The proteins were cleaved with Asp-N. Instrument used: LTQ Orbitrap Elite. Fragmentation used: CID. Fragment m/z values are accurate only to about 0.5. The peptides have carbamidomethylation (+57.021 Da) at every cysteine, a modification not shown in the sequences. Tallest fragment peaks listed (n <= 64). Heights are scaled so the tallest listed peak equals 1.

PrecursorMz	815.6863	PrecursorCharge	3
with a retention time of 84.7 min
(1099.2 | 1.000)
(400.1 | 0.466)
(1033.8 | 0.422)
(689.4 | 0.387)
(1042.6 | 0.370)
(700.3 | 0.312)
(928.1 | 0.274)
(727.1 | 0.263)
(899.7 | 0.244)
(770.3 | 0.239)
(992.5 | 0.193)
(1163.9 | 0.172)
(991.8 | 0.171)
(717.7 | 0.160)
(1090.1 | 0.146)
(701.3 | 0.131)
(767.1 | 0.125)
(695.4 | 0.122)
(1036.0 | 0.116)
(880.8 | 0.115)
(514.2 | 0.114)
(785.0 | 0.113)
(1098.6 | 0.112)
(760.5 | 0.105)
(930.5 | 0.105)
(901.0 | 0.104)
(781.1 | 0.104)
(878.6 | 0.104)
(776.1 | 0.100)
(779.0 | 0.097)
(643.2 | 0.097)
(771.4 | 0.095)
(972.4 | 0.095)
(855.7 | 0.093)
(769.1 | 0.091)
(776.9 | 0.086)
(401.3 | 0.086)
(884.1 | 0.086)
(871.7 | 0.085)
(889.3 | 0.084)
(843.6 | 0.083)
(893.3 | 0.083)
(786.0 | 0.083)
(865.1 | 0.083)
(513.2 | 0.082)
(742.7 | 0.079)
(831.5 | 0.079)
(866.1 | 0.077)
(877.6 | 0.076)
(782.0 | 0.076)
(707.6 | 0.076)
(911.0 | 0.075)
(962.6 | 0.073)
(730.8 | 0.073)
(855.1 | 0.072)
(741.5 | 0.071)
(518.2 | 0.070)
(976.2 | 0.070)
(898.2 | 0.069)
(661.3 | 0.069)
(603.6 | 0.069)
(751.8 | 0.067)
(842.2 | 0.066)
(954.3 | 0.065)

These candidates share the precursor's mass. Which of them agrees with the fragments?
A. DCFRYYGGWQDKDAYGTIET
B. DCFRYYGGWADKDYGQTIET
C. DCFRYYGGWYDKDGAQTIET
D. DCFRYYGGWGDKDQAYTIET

Answer: B
Counting the matched b and y ions gives 7 for A, 10 for B, 8 for C and 8 for D.

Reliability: high, 99%
Ion assignments: 760.5 = b12++; 899.7 = b14++; 928.1 = b15++; 962.6 = b7; 1042.6 = b17++; 1090.1 = b18-H2O++; 1099.2 = b18++; 1163.9 = b19++